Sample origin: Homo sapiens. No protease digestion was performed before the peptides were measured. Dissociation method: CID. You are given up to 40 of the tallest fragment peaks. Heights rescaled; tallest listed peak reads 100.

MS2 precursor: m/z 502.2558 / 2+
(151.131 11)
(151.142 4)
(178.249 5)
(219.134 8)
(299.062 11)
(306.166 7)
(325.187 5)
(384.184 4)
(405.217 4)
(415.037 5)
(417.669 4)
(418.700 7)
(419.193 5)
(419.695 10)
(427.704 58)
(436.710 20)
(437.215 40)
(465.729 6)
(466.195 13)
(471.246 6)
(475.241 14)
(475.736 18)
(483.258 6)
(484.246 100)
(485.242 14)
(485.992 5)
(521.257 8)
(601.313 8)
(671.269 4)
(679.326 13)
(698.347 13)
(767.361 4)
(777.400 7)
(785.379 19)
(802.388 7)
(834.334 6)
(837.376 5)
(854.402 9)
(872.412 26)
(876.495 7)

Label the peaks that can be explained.
219.134: y2 +SL, 306.166: y3 +S, 521.257: y5 +SQ, 679.326: y7 +SA, 325.187: b3 +QPV, 483.258: b5 +SA, 698.347: b7 +SQ, 785.379: b8 +S, 872.412: b9 +S, 854.402: b9-H2O

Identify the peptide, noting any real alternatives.
QPVSASQSSL
Posterior probability: 99%

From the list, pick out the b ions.
b3, b5, b7, b8 and b9.

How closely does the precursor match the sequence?
That is an error of -1.1 ppm, since the calculated m/z is 502.2564.

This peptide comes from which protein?
Zinc finger and BTB domain-containing protein 44 (ZBTB44, Q8NCP5), residues 305 to 314.